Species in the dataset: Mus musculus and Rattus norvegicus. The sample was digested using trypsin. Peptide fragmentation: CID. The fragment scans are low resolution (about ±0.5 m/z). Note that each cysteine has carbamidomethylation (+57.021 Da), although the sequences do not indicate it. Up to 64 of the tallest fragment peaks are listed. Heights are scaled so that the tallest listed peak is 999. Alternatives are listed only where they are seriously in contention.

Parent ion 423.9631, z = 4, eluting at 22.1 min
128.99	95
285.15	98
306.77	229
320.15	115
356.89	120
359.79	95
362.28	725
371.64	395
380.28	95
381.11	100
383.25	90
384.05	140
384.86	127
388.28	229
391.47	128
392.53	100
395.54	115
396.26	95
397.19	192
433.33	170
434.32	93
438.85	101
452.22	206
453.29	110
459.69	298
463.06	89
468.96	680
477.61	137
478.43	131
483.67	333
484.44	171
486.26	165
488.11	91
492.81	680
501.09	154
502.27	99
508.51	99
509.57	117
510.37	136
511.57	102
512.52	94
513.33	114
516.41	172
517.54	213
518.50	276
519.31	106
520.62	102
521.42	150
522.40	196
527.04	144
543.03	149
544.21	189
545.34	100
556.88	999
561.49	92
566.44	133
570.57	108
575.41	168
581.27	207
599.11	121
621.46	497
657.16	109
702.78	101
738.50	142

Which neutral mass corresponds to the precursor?
1691.823 Da; that is (m/z − 1.00728) times 4.

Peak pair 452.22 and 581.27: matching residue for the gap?
A difference of 129.05 is observed; it matches glutamate (E), residue mass 129.04.

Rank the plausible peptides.
RCVKLCTGHEYAAK, 99%

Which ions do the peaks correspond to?
ion	m/z
a1 or y1-18	128.99
b9^3	371.64
y7^2 or a3	388.28
y8^2	438.85
y4	452.22
b7^2 or y12^3	459.69
b11^3	468.96
b12^3	492.81
b4	544.21
b9^2	556.88
y10^2	575.41
y5	581.27
b10^2	621.46
b11^2	702.78
b12^2	738.50

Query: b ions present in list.
b4, b9, b10, b11 and b12.

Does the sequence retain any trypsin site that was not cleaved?
No cut occurred after R1 and K4, so the count is 2.

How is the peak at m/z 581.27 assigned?
m/z 581.27, ion y5, the last 5 residues (EYAAK), charge 1+.